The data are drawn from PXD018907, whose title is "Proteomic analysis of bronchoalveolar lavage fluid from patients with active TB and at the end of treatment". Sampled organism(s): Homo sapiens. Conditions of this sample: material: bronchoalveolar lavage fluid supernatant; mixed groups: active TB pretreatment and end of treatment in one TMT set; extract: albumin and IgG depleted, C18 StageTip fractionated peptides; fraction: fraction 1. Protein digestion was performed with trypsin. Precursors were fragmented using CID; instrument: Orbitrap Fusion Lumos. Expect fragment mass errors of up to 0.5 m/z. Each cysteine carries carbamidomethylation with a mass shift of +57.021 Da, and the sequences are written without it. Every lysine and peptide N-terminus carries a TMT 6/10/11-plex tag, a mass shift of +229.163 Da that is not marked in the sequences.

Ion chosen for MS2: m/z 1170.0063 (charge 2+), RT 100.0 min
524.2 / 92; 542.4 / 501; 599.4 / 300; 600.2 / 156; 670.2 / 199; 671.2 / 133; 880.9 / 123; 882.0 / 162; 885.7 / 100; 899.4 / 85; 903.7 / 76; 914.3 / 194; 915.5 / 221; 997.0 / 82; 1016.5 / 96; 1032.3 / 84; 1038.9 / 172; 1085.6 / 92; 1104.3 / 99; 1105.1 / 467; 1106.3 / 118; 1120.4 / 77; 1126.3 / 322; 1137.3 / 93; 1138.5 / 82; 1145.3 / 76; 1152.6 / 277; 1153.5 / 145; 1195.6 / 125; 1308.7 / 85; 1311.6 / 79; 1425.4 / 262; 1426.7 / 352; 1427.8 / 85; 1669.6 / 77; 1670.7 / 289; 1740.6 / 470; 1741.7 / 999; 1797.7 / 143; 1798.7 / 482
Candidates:
1. GDAEDGEEYDDPFAGPPDTI (confidence 90%)
Chemical formula: C98[13C]4H144N21[15N]O41
Precursor error: +0.7 ppm
Explained intensity: 32%
Backbone bonds with an ion: 6 of 19
Protein: Src kinase-associated phosphoprotein 2 (SKAP2, O75563)
Position in protein: 67-86
Precursor neutral mass: 2337.998 Da
Termini: one end was not made by the enzyme
Peak annotations:
542.4: y5
1740.6: b14
599.4: y6
1425.4: b11
670.2: y7
914.3: y9
600.2: y6 13C
1797.7: b15
1195.6: b9
524.2: y5-H2O
1032.3: b8
1669.6: b13